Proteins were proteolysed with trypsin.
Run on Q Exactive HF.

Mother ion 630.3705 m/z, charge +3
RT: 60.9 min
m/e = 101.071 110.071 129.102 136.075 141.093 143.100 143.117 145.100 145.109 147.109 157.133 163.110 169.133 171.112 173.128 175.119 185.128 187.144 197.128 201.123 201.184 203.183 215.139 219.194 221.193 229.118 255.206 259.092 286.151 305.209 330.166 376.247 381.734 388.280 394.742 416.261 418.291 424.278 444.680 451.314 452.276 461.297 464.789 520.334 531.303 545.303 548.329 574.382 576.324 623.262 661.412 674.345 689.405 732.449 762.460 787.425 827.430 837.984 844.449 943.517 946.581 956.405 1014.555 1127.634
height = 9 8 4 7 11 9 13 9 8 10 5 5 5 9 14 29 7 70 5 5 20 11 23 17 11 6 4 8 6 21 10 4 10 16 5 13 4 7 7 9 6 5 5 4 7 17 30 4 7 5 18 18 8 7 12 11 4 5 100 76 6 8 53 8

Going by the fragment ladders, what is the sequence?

With m/z 630.3705 and charge 3+, the precursor has a neutral mass of 1888.090 Da.

Starting from water plus a proton (19.018), the y series reads from the C-terminus:
y1 175.119: +156.101 = R
y3 416.261: +241.142 = a gap (could be L/I + Q, in either order)
y4 545.303: +129.042 = E
y5 674.345: +129.042 = E
y6 787.425: +113.080 = L/I
y7 844.449: +57.024 = G
y8 943.517: +99.068 = V
y9 1014.555: +71.038 = A
y10 1127.634: +113.079 = L/I
Final y -> MH+: 761.46 = unidentified residues

b ladder, read from the N-terminal end, beginning with a proton (1.007):
b2 215.139: +214.132 = a gap (could be L/I + T, in either order)
b3 330.166: +115.027 = D
b4 762.460: +432.294 = K(+304.21)
b6 946.581: +184.121 = a gap (could be A + L/I, in either order)

These steps get as far as <gap 214.132>DK(+304.21)LAVGLEE<gap 241.142>R, leaving the gaps open. Mass does not tell L from I, so L stands for either.

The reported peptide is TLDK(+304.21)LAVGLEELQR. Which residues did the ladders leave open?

- TL: calculated 214.132, observed 214.132
- LQ: calculated 241.143, observed 241.142
Calculated mass 1888.094 Da; observed 1888.090 Da.

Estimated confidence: confident, 99%
Peak labels:
ion	m/z
y7	844.449
y8	943.517
a2	187.144
y9	1014.555
internal DK(+304.21)	548.329
y1	175.119
b2	215.139
y5	674.345
internal LDK(+304.21)	661.412
y4	545.303
y3	416.261
internal AV-CO	143.117
b4	762.460
y6	787.425
b3	330.166
b4(2+)	381.734
internal AV	171.112
immonium Q	101.071
y10	1127.634
internal EE	259.092
internal DK(+304.21)LA	732.449
internal LA	185.128
y2-NH3	286.151
b6	946.581
internal LD	229.118
b6-H2O(2+)	464.789
y12(2+)	837.984
internal LD-CO	201.123
b2-H2O	197.128
internal LA-CO	157.133
y7-NH3	827.430
internal DK(+304.21)-CO	520.334